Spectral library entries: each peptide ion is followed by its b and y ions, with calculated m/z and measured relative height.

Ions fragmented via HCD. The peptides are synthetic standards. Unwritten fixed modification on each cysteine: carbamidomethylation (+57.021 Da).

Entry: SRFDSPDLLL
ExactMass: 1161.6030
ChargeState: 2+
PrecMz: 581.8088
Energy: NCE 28
mz_array: [132.102, 244.140, 245.186, 297.138, 345.664, 358.270, 391.209, 403.177, 459.719, 506.236, 516.261, 570.350, 593.268, 690.321, 805.348, 918.432, 1031.516]
intensity_array: [85, 9, 203, 2, 9, 4, 3, 71, 202, 47, 59, 10, 77, 3, 659, 1000, 153]
ion: ["y1", "b2", "y2", "b5^2+", "b6^2+", "y3", "b3", "b7^2+", "b8^2+", "b4", "b9^2+", "y5", "b5", "b6", "b7", "b8", "b9"]

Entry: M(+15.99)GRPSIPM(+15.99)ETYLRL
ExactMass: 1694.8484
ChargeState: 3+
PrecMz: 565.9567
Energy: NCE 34
mz_array: [132.102, 273.129, 282.679, 288.203, 329.671, 361.165, 378.197, 401.287, 451.715, 458.218, 471.242, 516.236, 519.768, 545.250, 564.350, 566.760, 658.334, 665.398, 746.403, 774.914, 794.441, 902.422, 941.476, 1038.529]
intensity_array: [25, 38, 6, 69, 28, 46, 78, 104, 24, 4, 20, 6, 633, 252, 239, 7, 1000, 356, 5, 10, 481, 16, 161, 84]
ion: ["y1", "b5^2+", "y4^2+", "y2", "b6^2+", "b3", "b7^2+", "y3", "b8^2+", "b4", "y7^2+", "b9^2+", "y8^2+", "b5", "y4", "b10^2+", "b6", "y5", "y12^2+", "y13^2+", "y6", "b8", "y7", "y8"]

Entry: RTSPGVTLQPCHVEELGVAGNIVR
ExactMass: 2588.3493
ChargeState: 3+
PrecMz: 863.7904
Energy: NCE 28
mz_array: [175.119, 258.156, 274.187, 345.188, 350.193, 406.735, 470.764, 558.336, 598.331, 629.373, 667.835, 696.883, 699.378, 717.370, 728.441, 776.899, 781.891, 785.463, 812.462, 825.425, 846.412, 889.454, 898.547, 902.954, 931.465, 940.521, 980.999, 996.520, 1016.518, 1027.589, 1037.574, 1102.050, 1123.092, 1156.632, 1158.592, 1197.604, 1208.126, 1255.700, 1334.663, 1392.759, 1552.790, 1649.843]
intensity_array: [162, 27, 36, 68, 69, 70, 42, 165, 191, 298, 602, 193, 203, 416, 121, 28, 452, 772, 271, 529, 580, 50, 377, 285, 204, 1000, 142, 33, 100, 353, 33, 41, 42, 902, 103, 299, 28, 484, 30, 132, 31, 196]
ion: ["y1", "b2", "y2", "b3", "b7^2+", "b8^2+", "b9^2+", "y5", "b6", "y6", "b12^2+", "y13^2+", "b7", "b13^2+", "y7", "y14^2+", "b14^2+", "y8", "b8", "y15^2+", "b15^2+", "y16^2+", "y9", "b16^2+", "b17^2+", "b9", "b18^2+", "y18^2+", "b19^2+", "y10", "b10", "b21^2+", "y21^2+", "y11", "b22^2+", "b11", "b23^2+", "y12", "b12", "y13", "y14", "y15"]

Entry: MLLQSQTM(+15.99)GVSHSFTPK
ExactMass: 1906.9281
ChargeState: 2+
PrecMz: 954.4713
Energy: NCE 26
mz_array: [244.166, 245.132, 345.213, 358.216, 486.274, 573.307, 579.314, 701.365, 711.838, 716.373, 775.867, 802.413, 803.405, 832.409, 902.473, 959.495, 1105.538, 1106.530, 1207.578, 1335.636, 1422.668, 1550.727, 1664.777]
intensity_array: [1000, 765, 271, 294, 165, 115, 235, 126, 200, 175, 265, 86, 526, 695, 104, 291, 120, 328, 361, 165, 579, 135, 280]
ion: ["y2", "b2", "y3", "b3", "b4", "b5", "y5", "b6", "y13^2+", "y6", "y14^2+", "b7", "y7", "y15^2+", "y8", "y9", "b10", "y10", "y11", "y12", "y13", "y14", "b15"]

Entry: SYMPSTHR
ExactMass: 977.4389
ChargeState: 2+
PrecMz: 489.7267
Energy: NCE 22
mz_array: [175.119, 251.103, 299.159, 312.178, 364.679, 382.143, 413.226, 446.211, 500.258, 597.310, 728.351]
intensity_array: [14, 549, 235, 6, 397, 115, 5, 25, 42, 1000, 254]
ion: ["y1", "b2", "y5^2+", "y2", "y6^2+", "b3", "y3", "y7^2+", "y4", "y5", "y6"]

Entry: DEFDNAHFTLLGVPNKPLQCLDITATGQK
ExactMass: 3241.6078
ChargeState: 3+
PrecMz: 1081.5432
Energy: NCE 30
mz_array: [147.113, 245.077, 275.171, 332.193, 433.241, 504.278, 507.172, 605.325, 680.812, 692.252, 718.409, 722.877, 786.924, 829.311, 833.436, 892.472, 942.006, 946.520, 970.517, 976.380, 1027.059, 1077.427, 1106.551, 1134.125, 1190.511, 1207.659, 1234.610, 1276.189, 1303.595, 1360.617, 1444.746, 1459.685, 1783.937]
intensity_array: [148, 167, 82, 279, 330, 174, 72, 333, 70, 185, 245, 208, 263, 331, 178, 1000, 61, 105, 141, 272, 90, 170, 250, 93, 197, 130, 130, 94, 301, 409, 864, 704, 117]
ion: ["y1", "b2", "y2", "y3", "y4", "y5", "b4", "y6", "b12^2+", "b6", "y7", "y13^2+", "y14^2+", "b7", "y8", "y16^2+", "y17^2+", "y9", "y18^2+", "b8", "y19^2+", "b9", "y10", "y21^2+", "b10", "y22^2+", "y11", "y23^2+", "b11", "b12", "y13", "b13", "y16"]

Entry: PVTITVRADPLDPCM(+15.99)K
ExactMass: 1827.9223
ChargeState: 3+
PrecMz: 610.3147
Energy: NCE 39
mz_array: [147.113, 197.128, 294.148, 298.176, 390.175, 454.179, 551.232, 582.343, 666.259, 709.842, 768.398, 816.908, 876.395, 953.541, 1278.705]
intensity_array: [284, 804, 492, 408, 433, 182, 1000, 20, 40, 16, 51, 38, 100, 82, 53]
ion: ["y1", "b2", "y2", "b3", "y6^2+", "y3", "y4", "b11^2+", "y5", "y12^2+", "b14^2+", "y14^2+", "y7", "b9", "b12"]

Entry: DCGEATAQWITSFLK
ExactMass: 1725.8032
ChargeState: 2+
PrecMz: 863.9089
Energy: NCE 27
mz_array: [147.113, 260.197, 276.065, 333.086, 407.265, 462.129, 494.297, 533.166, 595.345, 633.348, 634.214, 705.251, 708.429, 726.380, 806.395, 833.309, 894.508, 1019.389, 1022.567, 1093.604, 1132.473, 1194.652, 1233.521, 1265.689, 1394.731, 1451.753, 1580.705]
intensity_array: [116, 127, 792, 308, 121, 441, 282, 332, 630, 20, 201, 134, 354, 52, 44, 112, 618, 115, 606, 830, 81, 1000, 26, 916, 155, 516, 8]
ion: ["y1", "y2", "b2", "b3", "y3", "b4", "y4", "b5", "y5", "y11^2+", "b6", "b7", "y6", "y13^2+", "y14^2+", "b8", "y7", "b9", "y8", "y9", "b10", "y10", "b11", "y11", "y12", "y13", "b14"]

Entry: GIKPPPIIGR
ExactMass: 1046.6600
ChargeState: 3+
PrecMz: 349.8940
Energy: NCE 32
mz_array: [171.113, 173.116, 175.119, 198.634, 232.140, 247.160, 278.184, 295.687, 299.208, 326.711, 345.224, 375.237, 396.261, 439.285, 458.309, 493.313, 555.361, 590.366, 652.414, 703.450, 749.467]
intensity_array: [59, 20, 301, 22, 290, 69, 117, 21, 103, 97, 1000, 76, 888, 6, 366, 259, 320, 9, 138, 17, 32]
ion: ["b2", "y3^2+", "y1", "b4^2+", "y2", "b5^2+", "y5^2+", "b6^2+", "b3", "y6^2+", "y3", "y7^2+", "b4", "y8^2+", "y4", "b5", "y5", "b6", "y6", "b7", "y7"]

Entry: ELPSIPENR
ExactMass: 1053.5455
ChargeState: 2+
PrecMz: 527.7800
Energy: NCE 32
mz_array: [175.119, 243.134, 258.132, 289.162, 314.674, 340.187, 406.717, 418.204, 427.219, 463.259, 515.257, 540.303, 628.341, 715.373, 812.426]
intensity_array: [26, 74, 24, 91, 26, 4, 670, 12, 6, 9, 1000, 3, 135, 250, 500]
ion: ["y1", "b2", "y4^2+", "y2", "y5^2+", "b3", "y7^2+", "y3", "b4", "y8^2+", "y4", "b5", "y5", "y6", "y7"]

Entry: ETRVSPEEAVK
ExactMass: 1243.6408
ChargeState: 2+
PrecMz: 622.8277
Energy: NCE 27
mz_array: [147.113, 231.098, 246.181, 317.218, 335.680, 387.199, 400.201, 446.261, 464.722, 500.241, 507.783, 549.775, 558.306, 573.299, 670.352, 672.356, 759.388, 799.394, 858.457, 928.437, 999.474, 1098.543]
intensity_array: [427, 8, 203, 168, 6, 36, 24, 133, 269, 313, 12, 53, 1000, 68, 9, 67, 57, 158, 44, 234, 481, 412]
ion: ["y1", "b2", "y2", "y3", "b6^2+", "b3", "b7^2+", "y4", "b8^2+", "b9^2+", "y9^2+", "b10^2+", "y10^2+", "b5", "b6", "y6", "y7", "b7", "y8", "b8", "b9", "b10"]

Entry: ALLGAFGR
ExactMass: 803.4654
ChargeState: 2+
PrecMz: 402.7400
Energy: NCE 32
mz_array: [175.119, 185.128, 232.140, 310.679, 355.234, 379.209, 450.246, 507.267, 620.352, 733.436]
intensity_array: [85, 282, 29, 11, 4, 85, 138, 1000, 867, 17]
ion: ["y1", "b2", "y2", "y6^2+", "b4", "y3", "y4", "y5", "y6", "y7"]